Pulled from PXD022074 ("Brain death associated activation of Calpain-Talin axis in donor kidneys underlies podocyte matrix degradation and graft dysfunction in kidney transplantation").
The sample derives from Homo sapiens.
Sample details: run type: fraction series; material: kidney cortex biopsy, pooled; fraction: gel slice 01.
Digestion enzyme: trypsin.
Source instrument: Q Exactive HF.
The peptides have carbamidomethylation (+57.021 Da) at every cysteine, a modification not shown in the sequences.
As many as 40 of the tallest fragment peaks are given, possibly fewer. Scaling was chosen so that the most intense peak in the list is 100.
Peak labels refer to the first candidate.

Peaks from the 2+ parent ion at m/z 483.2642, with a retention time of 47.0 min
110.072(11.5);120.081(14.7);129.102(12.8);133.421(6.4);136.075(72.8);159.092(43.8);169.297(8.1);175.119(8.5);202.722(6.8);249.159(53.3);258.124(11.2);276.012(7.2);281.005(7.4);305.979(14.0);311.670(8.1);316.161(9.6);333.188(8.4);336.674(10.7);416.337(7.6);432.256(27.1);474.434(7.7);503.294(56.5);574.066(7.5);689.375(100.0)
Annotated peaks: 136.075 is Y immonium, 159.092 is W immonium, 175.119 is y1, 249.159 is a2, 258.124 is WA internal, 316.161 is y3-NH3, 333.188 is y3, 336.674 is y6-NH3²⁺, 432.256 is y4, 503.294 is y5, 689.375 is y6
Shortlist:
1) LYWAVTGR [99%]
PTMs: none | Calculated monoisotopic mass: 964.5131 Da | Error: +0.8 ppm | Matched intensity: 77% | Bond coverage: 5 of 7 | Protein: Low-density lipoprotein receptor-related protein 2 (LRP2, P98164) | Protein positions: 1933-1940 | Taxon: Homo sapiens | Precursor neutral mass: 964.514 Da